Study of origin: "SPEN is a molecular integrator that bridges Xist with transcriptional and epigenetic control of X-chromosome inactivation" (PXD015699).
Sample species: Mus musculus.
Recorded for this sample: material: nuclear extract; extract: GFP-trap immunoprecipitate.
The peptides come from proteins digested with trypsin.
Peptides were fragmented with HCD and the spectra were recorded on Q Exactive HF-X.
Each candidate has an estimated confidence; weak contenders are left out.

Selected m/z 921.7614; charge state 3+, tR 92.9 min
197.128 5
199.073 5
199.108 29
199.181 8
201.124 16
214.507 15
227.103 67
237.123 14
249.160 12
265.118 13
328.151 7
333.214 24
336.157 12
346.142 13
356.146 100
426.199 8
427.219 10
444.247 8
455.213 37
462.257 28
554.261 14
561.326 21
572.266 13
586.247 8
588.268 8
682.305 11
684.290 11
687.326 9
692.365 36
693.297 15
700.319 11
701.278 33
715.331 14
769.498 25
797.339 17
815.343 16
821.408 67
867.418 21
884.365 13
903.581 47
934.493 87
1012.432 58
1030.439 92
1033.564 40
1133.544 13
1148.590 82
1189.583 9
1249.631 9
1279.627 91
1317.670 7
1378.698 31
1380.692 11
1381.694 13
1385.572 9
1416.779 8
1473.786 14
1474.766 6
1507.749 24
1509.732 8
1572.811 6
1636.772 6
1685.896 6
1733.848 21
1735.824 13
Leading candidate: EGEKQQDSQPEEVMDVLEMVESVK
Confidence: near certain, 99%
Mass error: -0.1 ppm | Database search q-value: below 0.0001 | Organism: Mus musculus | Neutral mass: 2762.262 Da | Residues whose order the peaks leave open: E1-Q5, S8-Q9, S22-K24
Labelled peaks: internal PE-CO 199.108 | internal PE 227.103 | y(3) 333.214 | internal VMD 346.142 | internal PEE 356.146 | b(4)-H2O 426.199 | y(4)-H2O 444.247 | internal PEEV 455.213 | y(4) 462.257 | b(5)-H2O 554.261 | y(5) 561.326 | b(5) 572.266 | b(6)-H2O 682.305 | b(12)-H2O²⁺ 684.290 | y(6) 692.365 | b(12)²⁺ 693.297 | b(6) 700.319 | internal PEEVMD 701.278 | b(7)-H2O 797.339 | b(7) 815.343 | y(7) 821.408 | y(15)²⁺ 867.418 | b(8)-H2O 884.365 | y(8) 934.493 | b(9)-H2O 1012.432 | b(9) 1030.439 | y(9) 1033.564 | y(10) 1148.590 | y(11) 1279.627 | y(12) 1378.698 | b(12) 1385.572 | y(13) 1507.749 | y(14) 1636.772 | y(15) 1733.848